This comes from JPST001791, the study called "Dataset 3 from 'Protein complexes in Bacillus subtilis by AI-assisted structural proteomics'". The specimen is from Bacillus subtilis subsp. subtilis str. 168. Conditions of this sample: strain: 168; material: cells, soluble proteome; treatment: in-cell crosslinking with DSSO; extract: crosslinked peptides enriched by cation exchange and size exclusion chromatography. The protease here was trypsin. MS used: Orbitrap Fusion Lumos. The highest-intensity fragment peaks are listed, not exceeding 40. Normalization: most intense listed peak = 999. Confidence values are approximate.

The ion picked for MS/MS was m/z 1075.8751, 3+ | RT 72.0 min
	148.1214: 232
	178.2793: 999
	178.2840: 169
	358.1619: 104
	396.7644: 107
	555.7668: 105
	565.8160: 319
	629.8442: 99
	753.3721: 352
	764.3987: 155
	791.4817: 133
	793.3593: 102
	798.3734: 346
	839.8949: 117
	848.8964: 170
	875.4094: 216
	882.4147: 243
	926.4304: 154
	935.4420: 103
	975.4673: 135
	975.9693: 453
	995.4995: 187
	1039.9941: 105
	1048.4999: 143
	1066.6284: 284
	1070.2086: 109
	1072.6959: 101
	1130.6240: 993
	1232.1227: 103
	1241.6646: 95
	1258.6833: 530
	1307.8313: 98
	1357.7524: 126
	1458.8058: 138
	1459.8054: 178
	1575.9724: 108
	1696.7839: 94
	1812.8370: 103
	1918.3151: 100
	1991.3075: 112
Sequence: HM[Oxidation]NQILEIDEENLTATVQPGVITLDM[Oxidation]IR
Assignment confidence: 90%
Modified residues: oxidation on M2 and oxidation on M26 | Formula: C137H229N37O48S2 | Theoretical neutral mass: 3224.6057 Da | Precursor mass error: -0.7 ppm | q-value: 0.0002 | From protein: Glycolate oxidase subunit GlcD (glcD, P94535) | Species: Bacillus subtilis
Peaks accounted for: 358.1619 [int EID], 555.7668 [b9++], 565.8160 [y10++], 629.8442 [y11++], 753.3721 [b6], 764.3987 [y6], 798.3734 [b13++], 839.8949 [b14-H2O++], 848.8964 [b14++], 875.4094 [b15-H2O++], 882.4147 [b7], 926.4304 [b16-NH3++], 975.4673 [b17-H2O++], 975.9693 [b17-NH3++], 995.4995 [b8], 1039.9941 [b18-NH3++], 1048.4999 [b18++], 1066.6284 [y10-CH4SO], 1070.2086 [parent-NH3+++], 1130.6240 [y10], 1241.6646 [y11-NH3], 1258.6833 [y11], 1357.7524 [y12], 1458.8058 [y13], 1459.8054 [y13 isotope], 1696.7839 [b14]